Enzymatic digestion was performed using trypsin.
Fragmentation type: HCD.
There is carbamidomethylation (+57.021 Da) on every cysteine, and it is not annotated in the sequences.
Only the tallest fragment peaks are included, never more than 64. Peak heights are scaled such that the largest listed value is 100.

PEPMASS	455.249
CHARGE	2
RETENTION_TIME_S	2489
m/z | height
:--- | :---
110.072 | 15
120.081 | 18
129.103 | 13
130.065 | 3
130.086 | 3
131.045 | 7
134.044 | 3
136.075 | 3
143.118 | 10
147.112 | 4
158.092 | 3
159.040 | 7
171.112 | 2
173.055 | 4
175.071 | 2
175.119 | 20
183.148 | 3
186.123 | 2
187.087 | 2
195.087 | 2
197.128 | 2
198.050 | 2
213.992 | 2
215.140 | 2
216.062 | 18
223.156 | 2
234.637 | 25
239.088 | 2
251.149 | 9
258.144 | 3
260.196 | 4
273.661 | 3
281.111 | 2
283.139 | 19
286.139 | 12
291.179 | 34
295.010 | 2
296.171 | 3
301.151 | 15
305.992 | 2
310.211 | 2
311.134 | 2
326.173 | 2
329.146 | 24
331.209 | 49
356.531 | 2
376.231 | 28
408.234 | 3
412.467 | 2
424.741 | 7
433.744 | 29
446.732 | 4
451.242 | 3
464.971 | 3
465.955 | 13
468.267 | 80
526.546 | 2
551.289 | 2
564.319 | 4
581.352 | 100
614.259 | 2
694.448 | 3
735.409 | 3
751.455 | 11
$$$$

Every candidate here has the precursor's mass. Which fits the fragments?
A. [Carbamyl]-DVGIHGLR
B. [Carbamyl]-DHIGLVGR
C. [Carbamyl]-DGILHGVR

Answer C: [Carbamyl]-DGILHGVR. For the b and y ions, the match counts are 5 for A, 5 for B and 11 for C.

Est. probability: 99%
Peak identities: 110.072 (H immonium), 131.045 (a1), 143.118 (GI-CO internal), 158.092 (y1-NH3), 159.040 (b1), 171.112 (GI internal), 175.119 (y1), 195.087 (HG internal), 198.050 (b2-H2O), 216.062 (b2), 223.156 (LH-CO internal), 234.637 (y4++), 251.149 (LH internal), 291.179 (y5++), 301.151 (a3), 311.134 (b3-H2O), 329.146 (b3), 331.209 (y3), 376.231 (y7++), 446.732 (precursor-NH3++), 451.242 (y4-NH3), 468.267 (y4), 581.352 (y5), 751.455 (y7)